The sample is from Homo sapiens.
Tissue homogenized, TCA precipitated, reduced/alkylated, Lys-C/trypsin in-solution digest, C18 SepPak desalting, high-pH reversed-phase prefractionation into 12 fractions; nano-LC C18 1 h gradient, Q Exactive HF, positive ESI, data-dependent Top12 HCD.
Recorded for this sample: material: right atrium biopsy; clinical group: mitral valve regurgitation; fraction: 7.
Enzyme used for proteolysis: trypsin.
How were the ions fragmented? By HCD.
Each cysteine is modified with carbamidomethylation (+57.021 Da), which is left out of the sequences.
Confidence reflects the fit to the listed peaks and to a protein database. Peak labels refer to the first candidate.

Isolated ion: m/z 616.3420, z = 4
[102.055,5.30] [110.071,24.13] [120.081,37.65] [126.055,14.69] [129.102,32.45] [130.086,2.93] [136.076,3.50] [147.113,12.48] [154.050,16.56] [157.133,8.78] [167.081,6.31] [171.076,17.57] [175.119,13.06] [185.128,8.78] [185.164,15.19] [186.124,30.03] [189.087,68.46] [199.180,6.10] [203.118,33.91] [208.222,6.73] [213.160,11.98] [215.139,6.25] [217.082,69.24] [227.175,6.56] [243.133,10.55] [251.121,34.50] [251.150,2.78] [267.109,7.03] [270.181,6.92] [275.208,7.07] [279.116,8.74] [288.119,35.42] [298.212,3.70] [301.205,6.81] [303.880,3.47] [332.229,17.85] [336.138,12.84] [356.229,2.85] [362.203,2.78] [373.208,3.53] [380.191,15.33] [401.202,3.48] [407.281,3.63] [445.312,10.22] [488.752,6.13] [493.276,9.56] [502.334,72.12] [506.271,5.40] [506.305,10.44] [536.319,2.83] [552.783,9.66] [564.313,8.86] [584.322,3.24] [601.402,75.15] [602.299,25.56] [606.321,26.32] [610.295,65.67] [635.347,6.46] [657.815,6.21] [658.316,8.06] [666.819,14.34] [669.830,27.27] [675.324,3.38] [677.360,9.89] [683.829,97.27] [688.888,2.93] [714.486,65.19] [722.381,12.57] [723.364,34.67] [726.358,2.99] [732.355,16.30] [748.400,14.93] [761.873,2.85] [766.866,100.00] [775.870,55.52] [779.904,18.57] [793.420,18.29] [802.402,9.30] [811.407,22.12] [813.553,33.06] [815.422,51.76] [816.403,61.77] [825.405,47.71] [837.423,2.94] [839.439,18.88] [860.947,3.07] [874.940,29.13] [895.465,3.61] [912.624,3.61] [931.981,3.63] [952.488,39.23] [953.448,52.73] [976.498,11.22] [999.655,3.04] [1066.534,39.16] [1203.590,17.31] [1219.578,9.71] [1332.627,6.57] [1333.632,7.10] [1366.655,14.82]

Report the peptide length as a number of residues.
22 residues.

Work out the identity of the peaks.
147.113: y1
275.208: y2
332.229: y3
445.312: y4
502.334: y5
601.402: y6
301.205: y6^2
714.486: y7
813.553: y8
407.281: y8^2
912.624: y9
999.655: y10
506.271: b4
726.358: b6
839.439: b7
976.498: b8
488.752: b8^2
552.783: b9^2
1219.578: b10
610.295: b10^2
1366.655: b11
683.829: b11^2
732.355: b12^2
775.870: b13^2
825.405: b14^2
874.940: b15^2
129.102: y1-H2O
130.086: y1-NH3
766.866: b13-H2O^2
816.403: b14-H2O^2
185.164: VL-CO internal
186.124: GK internal
213.160: VL internal
251.150: LH internal
270.181: LVG internal
356.229: GLGK internal
110.071: H immonium
120.081: F immonium
136.076: Y immonium

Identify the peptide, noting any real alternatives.
TRTFYGLHQDFPSVVLVGLGKK
Confidence: very high

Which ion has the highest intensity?
m/z 766.866 is labelled b13-H2O^2, which refers to the first 13 residues (TRTFYGLHQDFPS), charge 2+ after loss of water.